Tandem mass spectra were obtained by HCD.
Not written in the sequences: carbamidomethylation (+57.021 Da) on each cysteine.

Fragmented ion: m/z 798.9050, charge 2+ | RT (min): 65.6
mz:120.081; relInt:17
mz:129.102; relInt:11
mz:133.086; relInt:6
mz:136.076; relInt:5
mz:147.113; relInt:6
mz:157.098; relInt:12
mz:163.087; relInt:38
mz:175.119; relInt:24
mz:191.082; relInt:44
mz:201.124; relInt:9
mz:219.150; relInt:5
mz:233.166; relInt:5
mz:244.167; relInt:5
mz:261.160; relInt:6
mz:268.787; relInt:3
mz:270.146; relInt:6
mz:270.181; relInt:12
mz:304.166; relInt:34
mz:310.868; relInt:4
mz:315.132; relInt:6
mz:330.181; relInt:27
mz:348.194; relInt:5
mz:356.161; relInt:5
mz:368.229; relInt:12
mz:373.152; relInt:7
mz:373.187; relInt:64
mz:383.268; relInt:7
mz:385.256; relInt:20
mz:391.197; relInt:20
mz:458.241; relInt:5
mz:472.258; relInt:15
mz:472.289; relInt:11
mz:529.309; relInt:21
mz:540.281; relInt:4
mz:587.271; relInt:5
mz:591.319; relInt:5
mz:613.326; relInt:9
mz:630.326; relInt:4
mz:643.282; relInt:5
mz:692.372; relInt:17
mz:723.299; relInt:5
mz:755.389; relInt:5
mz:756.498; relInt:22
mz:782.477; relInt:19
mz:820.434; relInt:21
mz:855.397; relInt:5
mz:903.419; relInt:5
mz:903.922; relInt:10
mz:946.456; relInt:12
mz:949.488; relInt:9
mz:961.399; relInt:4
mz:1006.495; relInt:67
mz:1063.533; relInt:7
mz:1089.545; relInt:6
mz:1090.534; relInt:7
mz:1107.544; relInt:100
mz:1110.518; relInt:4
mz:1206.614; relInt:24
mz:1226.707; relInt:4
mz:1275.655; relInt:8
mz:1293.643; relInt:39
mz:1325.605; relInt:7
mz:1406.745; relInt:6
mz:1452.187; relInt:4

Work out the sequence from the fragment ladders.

The 2+ precursor ion, m/z 798.9050, has neutral mass 1595.795 Da.

The y ions, taken from the C-terminus, build up from water plus a proton (19.018):
y1 175.119: +156.101 = R
y3 385.256: +210.137 = a mass that would fit L/I + P
y4 472.289: +87.033 = S
y5 529.309: +57.020 = G
y6 692.372: +163.063 = Y
y7 820.434: +128.062 = Q
y? 1006.495: +186.061 = a mass that would fit W, or A + D, or E + G
y? 1107.544: +101.049 = T
y? 1206.614: +99.070 = V
y? 1293.643: +87.029 = S
Difference between MH+ and the last y ion: 303.16 = a mass that would fit F + R

b series, N-terminal residue first, counted from a proton (1.007):
b1 191.082: +190.075 = F with the terminal +43.01
b2 304.166: +113.084 = L/I
b3 391.197: +87.031 = S
b5 591.319: +200.122 = a mass that would fit L/I + S, or T + V

Combined: (carb)-FLSVT<186.061>QYGS<210.137>R. These steps give only the mass of each gap. L stands for leucine or isoleucine, which have the same mass.

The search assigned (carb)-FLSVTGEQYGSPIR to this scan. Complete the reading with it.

186.061 Da is GE, whose residues add up to 186.064.
210.137 Da is PI, whose residues add up to 210.137.
Total: 1595.794 Da calculated, 1595.795 Da from the precursor.

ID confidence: almost certain
Fragment matches: 120.081 -> F immonium; 136.076 -> Y immonium; 163.087 -> a(1); 175.119 -> y(1); 191.082 -> b(1); 201.124 -> internal LS; 304.166 -> b(2); 315.132 -> internal GEQ; 368.229 -> y(3)-NH3; 373.187 -> b(3)-H2O; 385.256 -> y(3); 391.197 -> b(3); 472.258 -> b(4)-H2O; 472.289 -> y(4); 529.309 -> y(5); 591.319 -> b(5); 630.326 -> b(6)-H2O; 692.372 -> y(6); 820.434 -> y(7); 1006.495 -> y(9); 1107.544 -> y(10); 1206.614 -> y(11); 1293.643 -> y(12)